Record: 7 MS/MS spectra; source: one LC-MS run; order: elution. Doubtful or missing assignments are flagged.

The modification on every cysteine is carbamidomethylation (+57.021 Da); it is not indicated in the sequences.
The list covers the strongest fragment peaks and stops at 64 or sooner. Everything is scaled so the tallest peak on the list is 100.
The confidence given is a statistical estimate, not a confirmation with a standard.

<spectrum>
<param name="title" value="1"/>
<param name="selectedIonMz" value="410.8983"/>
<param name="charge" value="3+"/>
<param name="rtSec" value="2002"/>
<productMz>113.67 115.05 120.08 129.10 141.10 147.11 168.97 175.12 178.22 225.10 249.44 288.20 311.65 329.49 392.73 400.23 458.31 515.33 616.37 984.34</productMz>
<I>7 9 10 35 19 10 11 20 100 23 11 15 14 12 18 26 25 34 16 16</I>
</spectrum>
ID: KDK[GG]ETGGILR, probable, 90%; or K[GG]DKETGGILR, outside chance, 5%
Modifications: a diglycine remnant of ubiquitin on K3 | Calculated monoisotopic mass: 1229.6728 Da
Identified fragments for the first candidate: 515.33: y5, 458.31: y4, 175.12: y1, 616.37: y6, 288.20: y2

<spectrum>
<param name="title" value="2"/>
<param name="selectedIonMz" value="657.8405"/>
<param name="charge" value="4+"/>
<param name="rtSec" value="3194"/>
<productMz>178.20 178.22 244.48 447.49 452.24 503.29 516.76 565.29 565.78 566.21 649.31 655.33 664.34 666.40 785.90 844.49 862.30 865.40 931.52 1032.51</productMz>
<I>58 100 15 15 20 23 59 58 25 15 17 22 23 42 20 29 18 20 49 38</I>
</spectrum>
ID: HVLTSHIDEPPTQNQSDLLNK[GG]K, favoured, 75%; or HVLTSHIDEPPTQNQSDLLNKK[GG], outside chance, 10%
Identified fragments for the first candidate: 516.76: b9^2, 565.29: b10^2, 931.52: y7, 1032.51: b9, 844.49: y6, 664.34: b12^2, 503.29: y3, 655.33: b12-18^2, 452.24: b8^2

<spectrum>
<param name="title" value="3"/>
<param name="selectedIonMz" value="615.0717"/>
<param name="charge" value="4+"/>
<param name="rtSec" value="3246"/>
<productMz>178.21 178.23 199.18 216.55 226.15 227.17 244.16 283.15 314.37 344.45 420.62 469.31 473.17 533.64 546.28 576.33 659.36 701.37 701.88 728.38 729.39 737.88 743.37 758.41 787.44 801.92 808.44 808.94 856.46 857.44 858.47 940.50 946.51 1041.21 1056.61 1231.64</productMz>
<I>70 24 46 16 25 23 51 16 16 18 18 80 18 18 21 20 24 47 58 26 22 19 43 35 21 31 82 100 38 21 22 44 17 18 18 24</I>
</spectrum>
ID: K[GG]KNEELEQLYQDQEVPKPK, uncertain, 55%; or KK[GG]NEELEQLYQDQEVPKPK, outside chance, 30%
Identified fragments for the first candidate: 469.31: y4, 244.16: y2, 940.50: y8, 743.37: b5, 856.46: b6, 728.38: y12-17^2, 226.15: y2-18, 1231.64: y10

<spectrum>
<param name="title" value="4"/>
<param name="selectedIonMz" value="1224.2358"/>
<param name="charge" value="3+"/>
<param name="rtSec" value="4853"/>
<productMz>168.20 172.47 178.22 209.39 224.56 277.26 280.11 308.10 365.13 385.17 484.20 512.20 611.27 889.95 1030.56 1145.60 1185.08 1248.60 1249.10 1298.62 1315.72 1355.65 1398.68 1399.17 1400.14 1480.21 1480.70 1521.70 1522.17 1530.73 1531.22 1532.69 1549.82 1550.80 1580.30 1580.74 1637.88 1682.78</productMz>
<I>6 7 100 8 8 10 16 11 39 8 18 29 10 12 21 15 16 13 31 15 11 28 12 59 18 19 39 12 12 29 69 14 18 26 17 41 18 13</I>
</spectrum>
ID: CFGFVTYSNVEEADAAMAASPHAVDGNTVELK[GG]R, probable, 90%
Modifications: a diglycine remnant of ubiquitin on K32 | Calculated monoisotopic mass: 3669.6828 Da
Identified fragments: 365.13: b3, 1249.10: y23^2 isotope, 512.20: b4, 1530.73: y28^2, 1030.56: y8, 1480.21: y27^2, 1549.82: y13, 484.20: a4, 280.11: a2, 1145.60: y9, 1248.60: y23^2, 1398.68: y26^2, 1521.70: y28-18^2, 889.95: y16^2, 308.10: b2, 1315.72: y11, 611.27: b5

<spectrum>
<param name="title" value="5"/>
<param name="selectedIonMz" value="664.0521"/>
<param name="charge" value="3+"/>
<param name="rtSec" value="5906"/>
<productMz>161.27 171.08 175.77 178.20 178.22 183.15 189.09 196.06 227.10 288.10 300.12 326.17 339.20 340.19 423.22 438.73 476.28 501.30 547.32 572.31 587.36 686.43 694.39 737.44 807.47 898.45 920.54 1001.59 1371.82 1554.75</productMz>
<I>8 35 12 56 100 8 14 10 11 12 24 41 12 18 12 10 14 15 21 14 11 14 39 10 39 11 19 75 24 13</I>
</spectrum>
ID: GM[Oxidation]TLVTPLQLLLFASK[GG]K, probable, 85%; or GM[Oxidation]TLVTPLQLLLFASKK[GG], outside chance, 5%
Modifications: oxidation on M2 and a diglycine remnant of ubiquitin on K16 | Calculated monoisotopic mass: 1989.1333 Da
Identified fragments for the first candidate: 694.39: y5, 807.47: y6, 1371.82: y11, 547.32: y4, 920.54: y7, 686.43: y11^2, 476.28: y3, 288.10: b3-18, 339.20: internal-PLQ

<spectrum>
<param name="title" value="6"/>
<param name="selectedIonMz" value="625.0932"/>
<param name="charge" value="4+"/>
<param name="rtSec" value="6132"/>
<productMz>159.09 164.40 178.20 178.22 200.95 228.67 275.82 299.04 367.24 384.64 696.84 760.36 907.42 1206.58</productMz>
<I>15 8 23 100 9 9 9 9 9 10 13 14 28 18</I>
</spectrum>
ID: GLIDVKPLGVIWGK[GG]FSEFYSK, uncertain, 60%
Identified fragments: 907.42: y7, 1206.58: y9, 159.09: Imm-W, 760.36: y6, 696.84: y10^2

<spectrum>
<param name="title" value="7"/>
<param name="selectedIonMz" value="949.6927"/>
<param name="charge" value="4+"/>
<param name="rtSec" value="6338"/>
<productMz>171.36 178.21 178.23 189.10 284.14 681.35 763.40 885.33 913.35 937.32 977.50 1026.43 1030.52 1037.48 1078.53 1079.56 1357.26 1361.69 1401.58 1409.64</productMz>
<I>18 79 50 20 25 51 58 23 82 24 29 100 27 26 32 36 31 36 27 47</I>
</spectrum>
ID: [Gln->pyro-Glu]-QVHCEEFIPEFEK[GG]QYPEFPWTDVQAEIFR, uncertain, 60%
Identified fragments: 1026.43: b8, 913.35: b7, 763.40: y6, 681.35: y11^2, 1361.69: y11, 1078.53: y9, 977.50: y8, 284.14: internal-PW

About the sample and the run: The sample under study is from Homo sapiens. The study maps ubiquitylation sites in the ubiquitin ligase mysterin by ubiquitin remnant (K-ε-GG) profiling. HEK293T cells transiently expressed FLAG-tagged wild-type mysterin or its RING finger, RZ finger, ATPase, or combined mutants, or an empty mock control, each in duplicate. Conditions of this sample: strain: HEK293T; material: cells; genotype: mysterin RING finger mutant (H4014N) overexpression; extract: K-ε-GG ubiquitin remnant peptide enrichment. The sample was digested using trypsin. Fragmentation: HCD; instrument: Orbitrap Fusion Lumos.